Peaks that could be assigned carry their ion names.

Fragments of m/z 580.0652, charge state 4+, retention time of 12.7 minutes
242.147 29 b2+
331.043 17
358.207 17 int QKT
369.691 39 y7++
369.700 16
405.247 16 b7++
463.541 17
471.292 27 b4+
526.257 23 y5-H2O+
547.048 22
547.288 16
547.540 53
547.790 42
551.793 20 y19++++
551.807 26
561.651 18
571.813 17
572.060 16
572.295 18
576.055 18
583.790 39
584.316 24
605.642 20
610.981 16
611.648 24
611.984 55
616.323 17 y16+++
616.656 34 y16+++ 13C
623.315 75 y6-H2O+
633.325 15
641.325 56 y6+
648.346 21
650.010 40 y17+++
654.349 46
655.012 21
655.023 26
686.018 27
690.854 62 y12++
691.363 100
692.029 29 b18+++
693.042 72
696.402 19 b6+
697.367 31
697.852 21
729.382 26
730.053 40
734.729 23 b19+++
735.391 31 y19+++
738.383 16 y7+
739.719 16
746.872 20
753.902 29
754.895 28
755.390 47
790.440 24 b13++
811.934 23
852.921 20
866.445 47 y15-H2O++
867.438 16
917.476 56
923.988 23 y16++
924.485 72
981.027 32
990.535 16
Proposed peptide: IQKTPQIQVYSRHPPENGKP (confident)
Formula: C103H165N31O30
Calculated mass: 2316.2339 Da
Intensity explained: 34%
Cleavages seen: 11 of 19
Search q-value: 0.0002
Protein: Beta-2-microglobulin (B2m, P01887)
Protein's organism: Mus musculus
Precursor neutral mass: 2316.232 Da
Stretches of unproven order: P5-Q6, V9-H13, P15-G18

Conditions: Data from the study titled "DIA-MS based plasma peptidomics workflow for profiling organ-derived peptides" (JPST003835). Material from Mus musculus was analysed. Experimental condition: material: kidney; extract: endogenous peptide extract. No digest: the peptides were measured without adding a protease. Instrument = timsTOF HT.